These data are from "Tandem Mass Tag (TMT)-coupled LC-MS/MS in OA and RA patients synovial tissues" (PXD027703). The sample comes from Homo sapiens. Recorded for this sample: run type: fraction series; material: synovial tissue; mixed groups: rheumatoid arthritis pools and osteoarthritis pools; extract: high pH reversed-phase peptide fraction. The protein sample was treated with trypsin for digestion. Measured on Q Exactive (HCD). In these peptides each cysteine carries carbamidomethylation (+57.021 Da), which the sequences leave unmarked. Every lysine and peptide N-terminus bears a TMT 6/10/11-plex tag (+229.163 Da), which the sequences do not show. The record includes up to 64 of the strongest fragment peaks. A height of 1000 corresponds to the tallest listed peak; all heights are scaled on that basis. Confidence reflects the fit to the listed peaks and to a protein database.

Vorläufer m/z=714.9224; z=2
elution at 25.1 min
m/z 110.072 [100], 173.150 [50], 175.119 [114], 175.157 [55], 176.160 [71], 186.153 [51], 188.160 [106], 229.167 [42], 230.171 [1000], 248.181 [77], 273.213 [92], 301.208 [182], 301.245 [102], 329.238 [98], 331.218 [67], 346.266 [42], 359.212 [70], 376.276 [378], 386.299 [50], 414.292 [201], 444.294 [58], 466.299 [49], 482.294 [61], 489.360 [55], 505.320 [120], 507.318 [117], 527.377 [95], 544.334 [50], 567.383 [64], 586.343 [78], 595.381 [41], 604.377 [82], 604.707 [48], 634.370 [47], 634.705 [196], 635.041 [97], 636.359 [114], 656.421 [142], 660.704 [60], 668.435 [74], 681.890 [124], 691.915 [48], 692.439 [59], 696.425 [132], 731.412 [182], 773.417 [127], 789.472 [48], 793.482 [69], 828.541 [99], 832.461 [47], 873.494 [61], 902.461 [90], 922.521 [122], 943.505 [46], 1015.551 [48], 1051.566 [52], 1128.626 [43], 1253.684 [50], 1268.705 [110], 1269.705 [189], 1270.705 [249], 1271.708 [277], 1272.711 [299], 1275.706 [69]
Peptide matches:
1) ALIEHEMK (confidence 99%)
Chemical formula: C58[13C]8H111N13[15N]2O17S; Monoisotopic mass: 1427.8212 Da; Mass error: +6.3 ppm; Cleavages seen: 7 of 7; Source protein: Acyl-protein thioesterase 2 (LYPLA2, O95372); Protein positions: 101-108
Matched peaks: 376.276 (y1), 507.318 (y2), 636.359 (y3), 773.417 (y4), 902.461 (y5), 1015.551 (y6), 1128.626 (y7), 301.208 (b1), 414.292 (b2), 527.377 (b3), 656.421 (b4), 793.482 (b5), 922.521 (b6), 273.213 (a1), 386.299 (a2), 110.072 (imm(H)), 230.171 (cleaved tag)